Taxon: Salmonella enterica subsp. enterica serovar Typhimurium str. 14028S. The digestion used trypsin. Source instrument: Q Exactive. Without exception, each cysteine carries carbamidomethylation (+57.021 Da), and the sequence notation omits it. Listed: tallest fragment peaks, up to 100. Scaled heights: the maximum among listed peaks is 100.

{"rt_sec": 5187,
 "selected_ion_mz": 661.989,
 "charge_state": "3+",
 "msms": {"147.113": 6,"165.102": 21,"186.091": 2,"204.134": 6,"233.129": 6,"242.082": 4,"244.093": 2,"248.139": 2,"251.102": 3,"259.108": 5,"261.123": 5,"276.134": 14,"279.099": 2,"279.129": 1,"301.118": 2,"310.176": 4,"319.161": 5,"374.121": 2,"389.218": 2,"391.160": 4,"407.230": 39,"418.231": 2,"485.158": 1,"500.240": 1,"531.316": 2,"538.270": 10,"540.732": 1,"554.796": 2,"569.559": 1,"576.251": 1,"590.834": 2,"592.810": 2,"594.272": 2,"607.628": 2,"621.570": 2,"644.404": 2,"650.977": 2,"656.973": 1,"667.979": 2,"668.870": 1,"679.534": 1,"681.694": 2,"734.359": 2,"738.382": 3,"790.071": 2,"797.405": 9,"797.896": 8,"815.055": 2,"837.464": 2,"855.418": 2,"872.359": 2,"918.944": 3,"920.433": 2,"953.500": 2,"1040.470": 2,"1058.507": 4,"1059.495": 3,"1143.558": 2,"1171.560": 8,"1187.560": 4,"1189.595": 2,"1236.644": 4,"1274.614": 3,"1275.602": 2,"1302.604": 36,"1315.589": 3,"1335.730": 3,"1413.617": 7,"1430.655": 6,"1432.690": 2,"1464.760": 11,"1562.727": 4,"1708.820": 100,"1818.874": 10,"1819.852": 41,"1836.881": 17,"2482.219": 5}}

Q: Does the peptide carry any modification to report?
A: Modifications to report: none.

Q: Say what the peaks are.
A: 147.113 is y1 +K, 310.176 is y2 +Y, 407.230 is y3 +P, 538.270 is y4 +M, 738.382 is y6 +SI, 837.464 is y7 +V, 554.796 is y9(2+) +RD, 1236.644 is y10 +Q, 1464.760 is y12 +EV, 797.405 is y13(2+) +E, 1708.820 is y14 +D, 1836.881 is y15 +Q, 918.944 is y15(2+), 276.134 is b2 +FQ, 391.160 is b3 +D, 389.218 is y3-H2O, 261.123 is y4-NH3(2+), 1818.874 is y15-H2O, 259.108 is b2-NH3, 1315.589 is b11-H2O, 1819.852 is b15-H2O, 248.139 is a2, 244.093 is internal QD, 374.121 is internal DEE

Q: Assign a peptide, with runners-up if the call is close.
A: FQDEEVQRDVSIMPYK
Chance of being right: 99%